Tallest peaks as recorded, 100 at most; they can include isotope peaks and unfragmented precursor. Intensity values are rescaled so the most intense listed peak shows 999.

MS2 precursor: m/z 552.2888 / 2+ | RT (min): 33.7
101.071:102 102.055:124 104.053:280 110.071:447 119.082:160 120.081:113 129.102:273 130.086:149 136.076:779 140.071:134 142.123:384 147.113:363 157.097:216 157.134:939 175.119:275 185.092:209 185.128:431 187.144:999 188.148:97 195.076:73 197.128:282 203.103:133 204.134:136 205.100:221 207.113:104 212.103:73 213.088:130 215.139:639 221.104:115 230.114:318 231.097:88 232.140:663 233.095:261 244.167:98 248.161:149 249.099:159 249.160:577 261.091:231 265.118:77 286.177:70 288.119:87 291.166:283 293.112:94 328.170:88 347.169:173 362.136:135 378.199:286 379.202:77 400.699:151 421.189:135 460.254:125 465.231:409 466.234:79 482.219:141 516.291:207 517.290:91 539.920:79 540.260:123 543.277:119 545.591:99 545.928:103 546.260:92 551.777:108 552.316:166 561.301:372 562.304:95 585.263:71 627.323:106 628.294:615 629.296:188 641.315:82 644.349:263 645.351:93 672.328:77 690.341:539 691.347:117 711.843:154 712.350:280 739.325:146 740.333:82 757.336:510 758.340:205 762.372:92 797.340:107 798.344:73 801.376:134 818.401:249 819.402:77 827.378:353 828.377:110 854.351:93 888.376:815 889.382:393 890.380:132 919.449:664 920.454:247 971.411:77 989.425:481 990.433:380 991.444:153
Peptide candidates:
1) AITQETIN[+0.9840]GR: confident
Molecular formula: C45H78N14O18
Share of listed intensity explained: 25%
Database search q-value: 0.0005
Protein: Keratin, type I cytoskeletal 23 (KRT23, Q9C075)
Residues: 400-409
Observed mass: 1102.563 Da
Residues the ladder does not order: A1-I2
Peaks accounted for: 101.071 imm. Q; 102.055 imm. E; 157.134 a2; 175.119 y1; 185.128 b2; 232.140 y2; 286.177 b3; 347.169 y3; 400.699 y7-H2O^2; 460.254 y4; 543.277 b5; 561.301 y5; 562.304 y5+i; 672.328 y6-H2O; 690.341 y6; 691.347 y6+i; 801.376 y7-NH3; 818.401 y7; 819.402 y7+i; 919.449 y8; 920.454 y8+i

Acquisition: Species in the dataset: Homo sapiens and Mus musculus. Recorded for this sample: material: pancreatic islets. Proteolytic enzyme: trypsin. Fragmentation: HCD; instrument: Q Exactive.